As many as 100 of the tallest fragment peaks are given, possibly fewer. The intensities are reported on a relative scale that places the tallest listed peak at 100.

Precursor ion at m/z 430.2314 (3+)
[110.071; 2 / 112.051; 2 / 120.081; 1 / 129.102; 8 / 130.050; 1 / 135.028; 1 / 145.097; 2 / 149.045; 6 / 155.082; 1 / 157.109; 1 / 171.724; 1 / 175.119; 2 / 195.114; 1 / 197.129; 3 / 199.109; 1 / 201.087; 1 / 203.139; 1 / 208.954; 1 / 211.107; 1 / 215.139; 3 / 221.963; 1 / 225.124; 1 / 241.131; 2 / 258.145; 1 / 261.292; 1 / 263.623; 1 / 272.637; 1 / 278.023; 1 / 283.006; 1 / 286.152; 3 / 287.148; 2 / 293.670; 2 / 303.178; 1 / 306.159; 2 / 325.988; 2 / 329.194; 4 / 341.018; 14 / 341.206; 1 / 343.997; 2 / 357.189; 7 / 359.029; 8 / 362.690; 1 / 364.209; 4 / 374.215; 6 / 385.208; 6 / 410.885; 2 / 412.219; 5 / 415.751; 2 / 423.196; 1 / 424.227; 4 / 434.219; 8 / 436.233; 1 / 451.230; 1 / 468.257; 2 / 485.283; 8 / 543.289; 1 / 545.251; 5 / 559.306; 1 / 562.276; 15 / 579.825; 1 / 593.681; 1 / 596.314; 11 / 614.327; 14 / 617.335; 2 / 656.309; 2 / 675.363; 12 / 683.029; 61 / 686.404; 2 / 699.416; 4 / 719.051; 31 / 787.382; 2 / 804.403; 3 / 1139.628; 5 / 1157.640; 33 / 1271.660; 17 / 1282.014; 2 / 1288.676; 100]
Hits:
* REAKELQQRM: 0.99
Modifications: none; Molecular formula: C52H93N19O17S; Theoretical neutral mass: 1287.6718 Da; Intensity explained: 44%; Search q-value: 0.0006; Protein match: Plectin (PLEC, Q15149); Organism: Homo sapiens; Observed mass: 1287.672 Da
Interpreted peaks: b2+ = 286.152 | y2+ = 306.159 | a3+ = 329.194 | b3+ = 357.189 | b6++ = 364.209 | p-H2O+++ = 424.227 | y3+ = 434.219 | b4-NH3+ = 468.257 | b4+ = 485.283 | y4-NH3+ = 545.251 | y4+ = 562.276 | b5-H2O+ = 596.314 | b5+ = 614.327 | y5+ = 675.363 | y6-NH3+ = 787.382 | y6+ = 804.403 | b9+ = 1139.628 | p+ = 1288.676

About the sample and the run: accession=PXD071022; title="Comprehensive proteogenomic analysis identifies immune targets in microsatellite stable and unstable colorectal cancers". Derived from Homo sapiens. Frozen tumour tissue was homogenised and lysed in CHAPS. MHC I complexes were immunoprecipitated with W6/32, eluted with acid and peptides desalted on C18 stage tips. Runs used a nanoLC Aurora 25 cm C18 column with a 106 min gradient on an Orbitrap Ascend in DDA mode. These are peptides measured without any protease digest. Spectra from Orbitrap Ascend.